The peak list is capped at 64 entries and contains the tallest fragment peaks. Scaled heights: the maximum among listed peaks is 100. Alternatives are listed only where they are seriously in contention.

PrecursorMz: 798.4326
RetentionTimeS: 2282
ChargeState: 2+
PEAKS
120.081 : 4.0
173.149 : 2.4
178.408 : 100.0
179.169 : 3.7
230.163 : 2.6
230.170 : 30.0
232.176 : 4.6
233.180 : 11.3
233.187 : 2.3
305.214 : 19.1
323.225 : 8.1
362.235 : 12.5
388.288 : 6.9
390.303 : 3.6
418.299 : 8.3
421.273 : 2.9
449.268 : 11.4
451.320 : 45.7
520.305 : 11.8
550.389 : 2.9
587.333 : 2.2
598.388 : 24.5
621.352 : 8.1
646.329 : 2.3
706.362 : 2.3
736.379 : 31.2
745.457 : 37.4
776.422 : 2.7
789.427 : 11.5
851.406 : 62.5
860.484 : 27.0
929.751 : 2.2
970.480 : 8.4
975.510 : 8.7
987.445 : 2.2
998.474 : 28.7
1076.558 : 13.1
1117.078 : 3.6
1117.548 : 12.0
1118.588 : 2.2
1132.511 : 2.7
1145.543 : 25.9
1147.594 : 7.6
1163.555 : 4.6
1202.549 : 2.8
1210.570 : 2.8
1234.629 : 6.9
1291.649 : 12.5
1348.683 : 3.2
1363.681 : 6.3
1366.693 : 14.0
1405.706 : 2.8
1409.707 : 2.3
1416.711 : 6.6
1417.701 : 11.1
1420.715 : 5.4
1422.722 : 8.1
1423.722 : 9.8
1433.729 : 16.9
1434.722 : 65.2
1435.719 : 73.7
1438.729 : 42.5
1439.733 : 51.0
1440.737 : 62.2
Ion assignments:
- immonium F, 120.08
- whole tag, 305.21
- b_1, 362.24
- a_2, 421.27
- b_2, 449.27
- y_1, 451.32
- b_3, 520.31
- y_2, 598.39
- b_4, 621.35
- b_5, 736.38
- y_3, 745.46
- parent-H2O^2+, 789.43
- b_6, 851.41
- y_4, 860.48
- a_7, 970.48
- y_5, 975.51
- b_7, 998.47
- y_6, 1076.56
- a_8, 1117.55
- b_8, 1145.54
- y_7, 1147.59
- y_8, 1234.63
Putative peptide: [TMTpro]-GSATDDFFK[TMTpro]
Conf.: 99%
Lower-ranked matches: none found
Modifications: a TMTpro tag on the N-terminus and a TMTpro tag on K9; Intensity explained: 41%; Cleavages seen: 8 of 8; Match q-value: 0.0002; Precursor neutral mass: 1594.851 Da; Order not fixed by the main ion series: none

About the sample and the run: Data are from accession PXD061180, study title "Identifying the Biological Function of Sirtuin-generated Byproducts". The sample was sourced from Homo sapiens. Sample conditions: strain: HCT116; material: cell lysate; extract: soluble fraction after 48-58 °C heat gradient; multiplexed treatments: water control, O-acetyl-ADP-ribose, ADP-ribose, nicotinamide, NAD, AMP (1 mM each). The protease here was trypsin. Run on Orbitrap Fusion Lumos, fragmented with HCD.